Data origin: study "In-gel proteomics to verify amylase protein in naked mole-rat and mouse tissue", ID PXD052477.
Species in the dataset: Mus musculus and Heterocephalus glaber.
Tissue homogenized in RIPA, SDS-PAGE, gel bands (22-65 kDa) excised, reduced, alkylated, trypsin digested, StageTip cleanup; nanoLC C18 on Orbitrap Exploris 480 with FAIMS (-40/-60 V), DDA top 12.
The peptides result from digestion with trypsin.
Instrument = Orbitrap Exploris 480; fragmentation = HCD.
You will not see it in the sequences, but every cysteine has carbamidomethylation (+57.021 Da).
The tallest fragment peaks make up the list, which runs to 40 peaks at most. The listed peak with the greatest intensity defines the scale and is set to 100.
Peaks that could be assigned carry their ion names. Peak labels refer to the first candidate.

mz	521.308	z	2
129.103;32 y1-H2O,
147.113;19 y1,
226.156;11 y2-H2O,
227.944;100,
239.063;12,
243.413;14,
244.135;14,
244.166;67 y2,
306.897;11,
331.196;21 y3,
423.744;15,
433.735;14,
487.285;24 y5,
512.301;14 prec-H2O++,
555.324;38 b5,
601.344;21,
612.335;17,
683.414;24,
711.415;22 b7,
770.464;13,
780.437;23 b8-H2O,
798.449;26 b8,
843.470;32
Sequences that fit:
- IRGIN(+0.98)GVSPK (98%)
PTMs: deamidation on N5
Molecular formula: C45H80N14O14
Share of listed intensity explained: 51%
Cleavages seen: 4 of 9
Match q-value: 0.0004
Order not fixed by the main ion series: I1-N5, G6-V7